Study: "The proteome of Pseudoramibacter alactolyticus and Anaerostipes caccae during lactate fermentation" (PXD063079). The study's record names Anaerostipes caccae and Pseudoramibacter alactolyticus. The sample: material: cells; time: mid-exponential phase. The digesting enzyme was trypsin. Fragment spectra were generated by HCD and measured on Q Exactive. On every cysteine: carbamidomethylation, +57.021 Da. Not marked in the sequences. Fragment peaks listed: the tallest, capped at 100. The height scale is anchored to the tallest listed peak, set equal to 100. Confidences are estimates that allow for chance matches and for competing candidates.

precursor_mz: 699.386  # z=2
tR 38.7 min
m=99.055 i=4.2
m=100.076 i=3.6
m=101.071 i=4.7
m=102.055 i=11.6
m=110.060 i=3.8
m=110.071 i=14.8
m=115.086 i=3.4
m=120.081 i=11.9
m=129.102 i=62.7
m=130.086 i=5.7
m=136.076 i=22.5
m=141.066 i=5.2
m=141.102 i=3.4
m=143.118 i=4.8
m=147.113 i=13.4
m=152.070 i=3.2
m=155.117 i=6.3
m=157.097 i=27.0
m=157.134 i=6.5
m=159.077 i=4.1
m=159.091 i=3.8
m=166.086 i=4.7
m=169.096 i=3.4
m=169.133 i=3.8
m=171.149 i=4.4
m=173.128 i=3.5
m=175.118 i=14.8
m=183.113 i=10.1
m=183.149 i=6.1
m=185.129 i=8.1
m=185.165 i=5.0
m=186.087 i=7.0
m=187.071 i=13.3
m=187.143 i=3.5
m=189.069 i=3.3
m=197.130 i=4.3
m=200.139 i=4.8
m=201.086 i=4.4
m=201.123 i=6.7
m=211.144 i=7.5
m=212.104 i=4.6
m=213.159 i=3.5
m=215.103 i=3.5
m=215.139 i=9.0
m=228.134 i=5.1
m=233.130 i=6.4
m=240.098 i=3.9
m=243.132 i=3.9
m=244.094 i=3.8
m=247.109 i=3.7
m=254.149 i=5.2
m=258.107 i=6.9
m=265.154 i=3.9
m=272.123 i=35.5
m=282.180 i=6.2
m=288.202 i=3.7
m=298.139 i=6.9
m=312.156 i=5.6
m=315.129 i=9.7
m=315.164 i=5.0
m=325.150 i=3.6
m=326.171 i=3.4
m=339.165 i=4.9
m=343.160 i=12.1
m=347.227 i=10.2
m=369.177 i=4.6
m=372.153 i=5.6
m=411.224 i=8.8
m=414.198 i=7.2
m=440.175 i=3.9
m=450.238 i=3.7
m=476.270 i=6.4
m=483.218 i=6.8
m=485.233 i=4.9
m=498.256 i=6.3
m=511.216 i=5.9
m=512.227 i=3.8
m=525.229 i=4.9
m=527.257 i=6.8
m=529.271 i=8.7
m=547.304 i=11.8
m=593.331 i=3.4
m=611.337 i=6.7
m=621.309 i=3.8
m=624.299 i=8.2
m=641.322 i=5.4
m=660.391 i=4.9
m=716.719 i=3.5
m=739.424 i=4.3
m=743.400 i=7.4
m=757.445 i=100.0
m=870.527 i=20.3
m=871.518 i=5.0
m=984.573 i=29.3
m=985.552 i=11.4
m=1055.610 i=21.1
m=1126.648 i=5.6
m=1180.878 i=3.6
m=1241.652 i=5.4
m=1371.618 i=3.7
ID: GVDAANLPLAESLK (confident, 99%)
Monoisotopic mass: 1396.7562 Da
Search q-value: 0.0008
Source protein: 2,3-bisphosphoglycerate-dependent phosphoglycerate mutase (gpmA, E6MHG1)
Residues: 141-154
Measured neutral mass: 1396.757 Da
Order taken from the database: G1-V2, S12-L13
Fragment matches: 102.055 = imm E | 129.102 = a2 | 130.086 = y1-NH3 | 147.113 = y1 | 157.097 = b2 | 157.134 = internal LA-CO | 159.077 = internal DA-CO | 173.128 = internal SL-CO | 183.113 = internal SL-H2O | 183.149 = internal LP-CO | 185.129 = internal LA | 186.087 = internal AN | 187.071 = internal DA | 200.139 = internal NL-CO | 201.086 = internal AE | 201.123 = internal SL | 211.144 = internal LP | 215.103 = internal VD | 228.134 = internal NL | 258.107 = internal DAA | 272.123 = b3 | 282.180 = internal PLA | 315.164 = a4 | 325.150 = b4-H2O | 343.160 = b4 | 347.227 = y3 | 372.153 = internal DAAN | 411.224 = internal PLAE | 414.198 = b5 | 476.270 = y4 | 498.256 = internal PLAES | 511.216 = b6-NH3 | 547.304 = y5 | 611.337 = internal PLAESL | 624.299 = b7-NH3 | 641.322 = b7 | 660.391 = y6 | 739.424 = y7-H2O | 757.445 = y7 | 870.527 = y8 | 984.573 = y9 | 1055.610 = y10 | 1126.648 = y11